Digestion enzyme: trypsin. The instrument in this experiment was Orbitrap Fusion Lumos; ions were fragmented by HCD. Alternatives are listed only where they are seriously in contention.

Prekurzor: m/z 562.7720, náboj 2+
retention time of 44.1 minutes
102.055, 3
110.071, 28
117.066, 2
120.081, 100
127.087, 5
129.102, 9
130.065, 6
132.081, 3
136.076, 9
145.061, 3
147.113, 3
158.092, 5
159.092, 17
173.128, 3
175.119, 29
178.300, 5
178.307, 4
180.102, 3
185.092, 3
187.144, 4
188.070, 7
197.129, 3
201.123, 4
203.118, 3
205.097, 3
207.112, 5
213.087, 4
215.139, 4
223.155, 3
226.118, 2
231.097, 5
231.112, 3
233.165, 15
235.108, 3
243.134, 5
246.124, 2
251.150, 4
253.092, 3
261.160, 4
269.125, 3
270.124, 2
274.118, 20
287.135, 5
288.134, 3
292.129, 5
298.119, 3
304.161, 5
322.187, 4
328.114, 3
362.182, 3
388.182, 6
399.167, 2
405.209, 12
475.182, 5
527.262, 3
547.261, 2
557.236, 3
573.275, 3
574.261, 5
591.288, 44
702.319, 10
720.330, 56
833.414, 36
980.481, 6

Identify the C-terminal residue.
Arginine, symbol R.

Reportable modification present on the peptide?
Negative.

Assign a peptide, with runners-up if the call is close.
GSFLEWTER
P(correct): 99%

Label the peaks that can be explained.
175.119 = y1, 304.161 = y2, 591.288 = y4, 833.414 = y6, 980.481 = y7, 145.061 = b2, 292.129 = b3, 405.209 = b4, 720.330 = b6, 158.092 = y1-17, 287.135 = y2-17, 388.182 = y3-17, 573.275 = y4-18, 574.261 = y4-17, 274.118 = b3-18, 702.319 = b6-18, 117.066 = a2, 207.112 = internal-SF-28, 213.087 = internal-TE-18, 215.139 = internal-LE-28, 231.097 = internal-TE, 233.165 = internal-FL-28, 235.108 = internal-SF, 243.134 = internal-LE, 261.160 = internal-FL, 270.124 = internal-WT-18, 288.134 = internal-WT, 102.055 = imm. E, 120.081 = imm. F, 159.092 = imm. W

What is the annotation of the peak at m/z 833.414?
That's y6 at m/z 833.414, in other words the last 6 residues (LEWTER), charge 1+.